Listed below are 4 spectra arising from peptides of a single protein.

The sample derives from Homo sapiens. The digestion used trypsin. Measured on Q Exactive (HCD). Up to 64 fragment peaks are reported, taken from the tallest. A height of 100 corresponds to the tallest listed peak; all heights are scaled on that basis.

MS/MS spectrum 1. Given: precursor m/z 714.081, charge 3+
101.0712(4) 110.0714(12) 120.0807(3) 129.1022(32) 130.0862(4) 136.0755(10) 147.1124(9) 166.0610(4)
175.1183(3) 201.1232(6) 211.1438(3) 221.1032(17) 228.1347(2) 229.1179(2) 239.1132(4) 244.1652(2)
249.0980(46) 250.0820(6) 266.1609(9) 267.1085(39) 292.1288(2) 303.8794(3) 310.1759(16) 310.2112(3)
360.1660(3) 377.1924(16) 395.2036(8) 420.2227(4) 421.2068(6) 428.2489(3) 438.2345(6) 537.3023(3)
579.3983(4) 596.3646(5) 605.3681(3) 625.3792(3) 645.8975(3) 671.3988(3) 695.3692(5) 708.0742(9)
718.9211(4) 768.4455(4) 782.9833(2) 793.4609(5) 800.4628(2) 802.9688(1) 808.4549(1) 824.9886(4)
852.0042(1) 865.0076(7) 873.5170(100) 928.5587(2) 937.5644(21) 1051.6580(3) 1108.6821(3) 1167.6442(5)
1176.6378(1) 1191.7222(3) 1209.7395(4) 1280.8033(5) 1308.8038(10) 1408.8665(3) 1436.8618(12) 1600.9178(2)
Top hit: EHKPLVLRPVYIGTVQYK - 0.99
Annotation:
101.07 → imm(Q)
110.07 → imm(H)
129.10 → y_1-H2O+
130.09 → y_1-NH3+
136.08 → imm(Y)
147.11 → y_1+
201.12 → TV internal
211.14 → PL internal
228.13 → VQ internal
239.11 → a_2+
249.10 → b_2-H2O+
266.16 → HK internal
267.11 → b_2+
292.13 → QY internal
310.18 → y_2+
310.21 → PLV internal
377.19 → b_3-H2O+
395.20 → b_3+
420.22 → y_3-H2O+
421.21 → y_3-NH3+
438.23 → y_3+
537.30 → y_4+
579.40 → PLVLR internal
625.38 → y_16+++
695.37 → y_6+
708.07 → parent-H2O+++
718.92 → y_12++
768.45 → y_13++
793.46 → b_14-H2O++
800.46 → b_7-NH3+
808.45 → y_7+
824.99 → y_14++
852.00 → b_15++
865.01 → y_15-NH3++
873.52 → y_15++
928.56 → y_16-H2O++
937.56 → y_16++
1167.64 → y_10+

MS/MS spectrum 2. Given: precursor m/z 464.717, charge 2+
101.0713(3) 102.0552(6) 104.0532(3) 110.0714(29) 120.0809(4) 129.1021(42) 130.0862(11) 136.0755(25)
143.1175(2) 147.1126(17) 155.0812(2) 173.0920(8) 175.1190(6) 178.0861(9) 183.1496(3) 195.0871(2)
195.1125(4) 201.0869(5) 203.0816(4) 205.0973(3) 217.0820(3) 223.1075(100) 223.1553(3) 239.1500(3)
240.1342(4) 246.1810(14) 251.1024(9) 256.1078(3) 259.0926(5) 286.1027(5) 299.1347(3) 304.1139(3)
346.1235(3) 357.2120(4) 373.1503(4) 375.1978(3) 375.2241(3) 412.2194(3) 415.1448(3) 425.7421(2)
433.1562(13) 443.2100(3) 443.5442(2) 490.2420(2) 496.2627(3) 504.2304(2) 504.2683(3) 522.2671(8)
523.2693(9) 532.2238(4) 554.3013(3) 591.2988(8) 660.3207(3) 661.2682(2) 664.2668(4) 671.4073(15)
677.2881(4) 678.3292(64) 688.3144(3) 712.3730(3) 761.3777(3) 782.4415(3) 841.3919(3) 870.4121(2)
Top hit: SYSSEEVK - 0.99
Annotation:
102.06 → imm(E)
129.10 → y_1-H2O+
130.09 → y_1-NH3+
136.08 → imm(Y)
147.11 → y_1+
217.08 → SE internal
223.11 → a_2+
246.18 → y_2+
251.10 → b_2+
259.09 → EE internal
286.10 → SSE-H2O internal
304.11 → SSE internal
346.12 → SEE internal
357.21 → y_3-H2O+
375.22 → y_3+
433.16 → SSEE internal
504.27 → y_4+
591.30 → y_5+
660.32 → y_6-H2O+
678.33 → y_6+
841.39 → y_7+

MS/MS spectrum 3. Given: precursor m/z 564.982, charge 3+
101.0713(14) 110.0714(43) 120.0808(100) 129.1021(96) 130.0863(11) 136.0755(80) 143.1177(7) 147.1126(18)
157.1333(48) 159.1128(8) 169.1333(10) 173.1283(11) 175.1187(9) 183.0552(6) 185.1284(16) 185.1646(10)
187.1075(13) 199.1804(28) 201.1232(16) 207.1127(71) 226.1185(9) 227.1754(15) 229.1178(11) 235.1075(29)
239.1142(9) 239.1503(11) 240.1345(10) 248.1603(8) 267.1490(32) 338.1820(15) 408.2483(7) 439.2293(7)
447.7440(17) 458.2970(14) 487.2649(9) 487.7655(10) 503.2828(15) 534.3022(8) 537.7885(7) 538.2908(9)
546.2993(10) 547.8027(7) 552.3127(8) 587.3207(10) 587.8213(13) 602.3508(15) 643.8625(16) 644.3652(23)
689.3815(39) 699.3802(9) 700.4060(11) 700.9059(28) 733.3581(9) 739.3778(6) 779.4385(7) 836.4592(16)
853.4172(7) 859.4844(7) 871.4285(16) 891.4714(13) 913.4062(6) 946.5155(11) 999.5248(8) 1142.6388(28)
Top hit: FFQKPVSGLSVEQVK - 0.99
Annotation:
101.07 → imm(Q)
120.08 → imm(F)
129.10 → y_1-H2O+
130.09 → y_1-NH3+
147.11 → y_1+
267.15 → a_2+
503.28 → y_4+
537.79 → b_10-NH3++
538.29 → b_10-NH3++ 13C
546.30 → b_10++
587.32 → b_11-NH3++
587.82 → b_11-NH3++ 13C
602.35 → y_5+
689.38 → y_6+
859.48 → y_8+
891.47 → b_8+
946.52 → y_9+
1142.64 → y_11+

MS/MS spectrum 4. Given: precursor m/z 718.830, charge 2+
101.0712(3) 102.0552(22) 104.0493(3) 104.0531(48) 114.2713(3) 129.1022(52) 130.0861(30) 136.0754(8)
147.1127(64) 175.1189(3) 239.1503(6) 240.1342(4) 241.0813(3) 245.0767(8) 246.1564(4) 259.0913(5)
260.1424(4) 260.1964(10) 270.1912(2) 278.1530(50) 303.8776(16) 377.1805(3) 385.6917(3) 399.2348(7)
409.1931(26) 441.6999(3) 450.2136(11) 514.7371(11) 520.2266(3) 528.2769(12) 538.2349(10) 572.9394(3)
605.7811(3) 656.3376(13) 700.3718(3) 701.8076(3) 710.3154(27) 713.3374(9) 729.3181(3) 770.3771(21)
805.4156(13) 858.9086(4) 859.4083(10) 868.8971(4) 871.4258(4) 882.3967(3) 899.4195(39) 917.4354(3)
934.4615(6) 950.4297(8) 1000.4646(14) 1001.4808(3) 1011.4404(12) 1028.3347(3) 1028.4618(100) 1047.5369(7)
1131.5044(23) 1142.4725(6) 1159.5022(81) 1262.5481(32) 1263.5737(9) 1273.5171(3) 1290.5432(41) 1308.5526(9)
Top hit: RLEEQNEEMMK - 0.99
Annotation:
101.07 → imm(Q)
102.06 → imm(E)
104.05 → imm(M)
129.10 → y_1-H2O+
130.09 → y_1-NH3+
147.11 → y_1+
241.08 → EE-H2O internal
259.09 → EE internal
260.14 → y_2-H2O+
270.19 → b_2+
278.15 → y_2+
377.18 → b_6-NH3++
385.69 → b_6++
399.23 → b_3+
409.19 → y_3+
441.70 → b_7-NH3++
450.21 → b_7++
514.74 → b_8++
520.23 → y_4-H2O+
528.28 → b_4+
538.23 → y_4+
656.34 → b_5+
710.32 → parent-NH3++
770.38 → b_6+
871.43 → a_7+
882.40 → b_7-NH3+
899.42 → b_7+
1000.46 → a_8+
1011.44 → b_8-NH3+
1028.46 → b_8+
1131.50 → a_9+
1142.47 → b_9-NH3+
1159.50 → b_9+
1262.55 → y_10-H2O+
1273.52 → b_10-NH3+
1290.54 → b_10+

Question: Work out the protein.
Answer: Cardiomyopathy-associated protein 5 (CMYA5, Q8N3K9).